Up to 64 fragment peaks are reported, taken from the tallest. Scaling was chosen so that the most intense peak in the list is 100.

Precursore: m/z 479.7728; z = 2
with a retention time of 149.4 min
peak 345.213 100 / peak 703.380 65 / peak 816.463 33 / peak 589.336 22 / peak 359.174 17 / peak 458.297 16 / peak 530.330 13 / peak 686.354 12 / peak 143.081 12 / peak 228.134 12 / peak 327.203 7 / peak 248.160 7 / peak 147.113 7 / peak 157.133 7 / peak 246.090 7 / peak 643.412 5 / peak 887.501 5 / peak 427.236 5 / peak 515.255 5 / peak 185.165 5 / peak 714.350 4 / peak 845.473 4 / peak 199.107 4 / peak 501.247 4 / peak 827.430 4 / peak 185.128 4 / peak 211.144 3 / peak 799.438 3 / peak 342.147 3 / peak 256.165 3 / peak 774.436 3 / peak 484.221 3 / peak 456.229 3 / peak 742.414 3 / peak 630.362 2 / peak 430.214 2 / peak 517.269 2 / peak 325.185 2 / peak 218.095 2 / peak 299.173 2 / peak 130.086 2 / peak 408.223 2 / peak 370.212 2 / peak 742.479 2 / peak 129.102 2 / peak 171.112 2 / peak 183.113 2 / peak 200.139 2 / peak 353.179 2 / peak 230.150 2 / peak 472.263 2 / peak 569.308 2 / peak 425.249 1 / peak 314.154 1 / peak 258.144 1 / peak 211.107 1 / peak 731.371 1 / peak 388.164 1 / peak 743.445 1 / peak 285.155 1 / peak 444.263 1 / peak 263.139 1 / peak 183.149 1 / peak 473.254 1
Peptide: AALNMIPTK
Estimated confidence: 99%
Other contenders: none
Monoisotopic mass: 957.5317 Da
Precursor error: -0.7 ppm
Bond coverage: 8 of 8
Termini: one end was not made by the enzyme
Order taken from the database: none
What each peak is: y1-H2O (129.102), y1-NH3 (130.086), b2 (143.081), y1 (147.113), int. AL-CO (157.133), int. PT-CO (171.112), int. IP-CO (183.149), int. AL (185.128), int. PT (199.107), int. LN-CO (200.139), int. IP (211.144), int. NM-CO (218.095), int. LN (228.134), y2-H2O (230.150), int. NM (246.090), y2 (248.160), b3 (256.165), int. ALN (299.173), y3-H2O (327.203), y3 (345.213), b4-NH3 (353.179), int. LNM (359.174), b4 (370.212), int. ALNM (430.214), int. NMIP (456.229), y4 (458.297), a5 (473.254), b5-NH3 (484.221), b5 (501.247), y5 (589.336), y6-NH3 (686.354), y6 (703.380), y7-NH3 (799.438), y7 (816.463), y8 (887.501)

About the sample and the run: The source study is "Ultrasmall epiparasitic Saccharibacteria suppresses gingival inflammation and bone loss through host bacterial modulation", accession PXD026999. Organism: Schaalia odontolytica. Experimental condition: material: cell wall; medium: brain heart infusion (BHI) broth; time: 24 h growth; extract: mutanolysin-released cell wall proteins. Protease for the digest: trypsin. Spectrometer: Orbitrap Fusion.